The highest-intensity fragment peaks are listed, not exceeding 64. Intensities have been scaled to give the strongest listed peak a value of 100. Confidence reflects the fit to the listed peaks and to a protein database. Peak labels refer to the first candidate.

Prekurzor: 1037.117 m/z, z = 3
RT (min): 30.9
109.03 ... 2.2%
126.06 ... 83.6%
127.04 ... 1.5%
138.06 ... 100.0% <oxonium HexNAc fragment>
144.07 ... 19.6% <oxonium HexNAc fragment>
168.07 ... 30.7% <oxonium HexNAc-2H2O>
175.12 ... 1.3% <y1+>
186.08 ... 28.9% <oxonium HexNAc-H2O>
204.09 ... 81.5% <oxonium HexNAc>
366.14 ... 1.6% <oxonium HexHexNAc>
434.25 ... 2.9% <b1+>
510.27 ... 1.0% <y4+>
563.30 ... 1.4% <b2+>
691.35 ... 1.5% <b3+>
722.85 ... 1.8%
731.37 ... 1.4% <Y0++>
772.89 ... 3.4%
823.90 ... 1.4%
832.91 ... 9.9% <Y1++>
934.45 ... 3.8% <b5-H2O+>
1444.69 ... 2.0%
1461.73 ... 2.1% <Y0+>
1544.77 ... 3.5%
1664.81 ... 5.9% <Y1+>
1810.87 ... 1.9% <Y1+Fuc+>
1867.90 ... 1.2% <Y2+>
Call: [iTRAQ8plex]-EEQFN[Glycan:HexNAc5Hex3Fuc1]STFR
Confidence: strong
Formula: C121[13C]7H201N22[15N]O65
Calculated mass: 3108.3335 Da
Intensity explained: 75%
Backbone bonds with an ion: 5 of 8
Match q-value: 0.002
Order taken from the database: F4-N5, S6-F8

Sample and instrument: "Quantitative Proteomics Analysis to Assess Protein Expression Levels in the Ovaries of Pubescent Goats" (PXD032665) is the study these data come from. organism=Capra hircus. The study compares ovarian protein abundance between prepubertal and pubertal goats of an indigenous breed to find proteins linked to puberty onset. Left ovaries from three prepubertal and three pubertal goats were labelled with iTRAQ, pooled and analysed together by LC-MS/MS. Sample conditions: strain: Anhui white goat; material: ovary; itraq mix: prepubertal and pubertal ovaries. The proteins underwent trypsin digestion. Recorded on Q Exactive HF.